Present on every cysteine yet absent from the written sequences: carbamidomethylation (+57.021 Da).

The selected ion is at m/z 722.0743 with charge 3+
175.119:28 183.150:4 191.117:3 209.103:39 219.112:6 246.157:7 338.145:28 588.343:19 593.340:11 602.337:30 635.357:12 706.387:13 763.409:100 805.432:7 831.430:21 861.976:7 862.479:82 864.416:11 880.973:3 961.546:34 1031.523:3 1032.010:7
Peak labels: 763.409 = y7+ | 862.479 = y8+ | 209.103 = b2+ | 961.546 = y9+ | 602.337 = b11++ | 338.145 = b3+ | 175.119 = y1+ | 588.343 = y11++ | 706.387 = y6+ | 635.357 = y5+ | 593.340 = b11-H2O++ | 246.157 = y2+ | 219.112 = int(AF) | 191.117 = int(AF-CO)
Rank 1: AHEPVKLVDTLVVGAFIEAR
Conf.: 0.99
Modified residues: none
Molecular formula: C99H162N26O28
Calculated mass: 2163.2052 Da
Precursor mass error: -1.9 ppm
Explained intensity: 87%
Backbone bonds with an ion: 10 of 19
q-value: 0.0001
Observed mass: 2163.201 Da
Stretches of unproven order: A1-H2, P4-D9, T10-L11, F16-E18

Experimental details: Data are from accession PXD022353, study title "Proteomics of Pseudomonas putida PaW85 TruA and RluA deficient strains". Sample: Pseudomonas putida KT2440. enzyme=trypsin. MS instrument: LTQ Orbitrap XL.